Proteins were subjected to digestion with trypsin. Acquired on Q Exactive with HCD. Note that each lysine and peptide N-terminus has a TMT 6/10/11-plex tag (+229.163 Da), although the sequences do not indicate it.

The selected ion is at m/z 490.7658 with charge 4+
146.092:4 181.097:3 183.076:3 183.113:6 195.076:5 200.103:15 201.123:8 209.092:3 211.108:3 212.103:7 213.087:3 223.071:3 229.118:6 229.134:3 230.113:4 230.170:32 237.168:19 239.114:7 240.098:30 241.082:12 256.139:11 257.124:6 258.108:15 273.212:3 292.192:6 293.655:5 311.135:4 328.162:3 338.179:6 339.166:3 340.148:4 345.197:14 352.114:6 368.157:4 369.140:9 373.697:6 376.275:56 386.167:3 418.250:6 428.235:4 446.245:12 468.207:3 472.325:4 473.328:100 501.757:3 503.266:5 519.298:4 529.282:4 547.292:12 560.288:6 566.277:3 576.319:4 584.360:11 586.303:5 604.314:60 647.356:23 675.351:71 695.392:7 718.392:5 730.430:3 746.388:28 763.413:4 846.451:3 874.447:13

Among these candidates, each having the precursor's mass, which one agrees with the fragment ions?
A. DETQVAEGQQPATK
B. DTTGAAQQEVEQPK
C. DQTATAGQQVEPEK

Pick B, DTTGAAQQEVEQPK. Totals of matched b and y ions: 2 for A, 11 for B and 4 for C.

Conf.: 99%
Peaks accounted for: 473.328: y_2, 675.351: b_5, 604.314: b_4, 376.275: y_1, 230.170: tag ion, 240.098: int(QE-H2O), 746.388: b_6, 647.356: a_5, 237.168: y_2²⁺, 258.108: int(QE), 200.103: int(AQ), 345.197: b_1, 874.447: b_7, 547.292: b_3, 446.245: b_2, 584.360: y_3-NH3, 201.123: int(EV-CO), 212.103: int(TGA-H2O), 418.250: a_2, 229.118: int(EV), 257.124: int(QQ), 586.303: b_4-H2O, 718.392: a_6, 368.157: int(QQE-H2O), 529.282: b_3-H2O, 519.298: a_3, 428.235: b_2-H2O, 230.113: int(TGA), 576.319: a_4, 328.162: int(AQQ), 730.430: y_4, 846.451: a_7, 211.108: int(EV-H2O), 386.167: int(QQE)